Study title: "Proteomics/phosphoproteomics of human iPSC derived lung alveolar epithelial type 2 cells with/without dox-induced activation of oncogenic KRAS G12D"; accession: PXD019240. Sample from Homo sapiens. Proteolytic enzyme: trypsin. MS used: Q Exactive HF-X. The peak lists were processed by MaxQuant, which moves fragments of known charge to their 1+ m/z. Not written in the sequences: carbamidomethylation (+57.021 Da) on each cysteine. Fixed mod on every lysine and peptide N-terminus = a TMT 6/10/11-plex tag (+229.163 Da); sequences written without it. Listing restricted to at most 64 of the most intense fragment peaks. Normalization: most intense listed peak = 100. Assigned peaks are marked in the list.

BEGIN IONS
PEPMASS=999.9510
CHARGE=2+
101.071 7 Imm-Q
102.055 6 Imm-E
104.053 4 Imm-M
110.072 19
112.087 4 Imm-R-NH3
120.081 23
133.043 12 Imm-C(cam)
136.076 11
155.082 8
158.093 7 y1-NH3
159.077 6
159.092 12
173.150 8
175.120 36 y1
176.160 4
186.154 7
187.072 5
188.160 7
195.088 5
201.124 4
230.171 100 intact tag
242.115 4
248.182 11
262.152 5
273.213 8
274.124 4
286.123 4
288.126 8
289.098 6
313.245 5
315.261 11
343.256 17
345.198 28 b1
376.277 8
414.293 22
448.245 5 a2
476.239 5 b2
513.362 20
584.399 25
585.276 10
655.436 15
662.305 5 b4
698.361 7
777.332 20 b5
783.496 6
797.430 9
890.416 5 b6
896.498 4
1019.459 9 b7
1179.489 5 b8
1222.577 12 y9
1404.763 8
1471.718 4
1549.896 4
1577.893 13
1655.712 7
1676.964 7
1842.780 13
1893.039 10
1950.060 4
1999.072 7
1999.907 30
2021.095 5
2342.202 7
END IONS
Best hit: DMGEDLECLCQIMR
Probability correct: 99%
Runners-up: -
Molecular formula: C77[13C]4H136N21[15N]O28S4 | Protein: Eukaryotic translation initiation factor 4 gamma 2 (EIF4G2, P78344) | Location: 246-259 | Neutral mass: 1997.887 Da | Order not fixed by the main ion series: G3-E4, L9-M13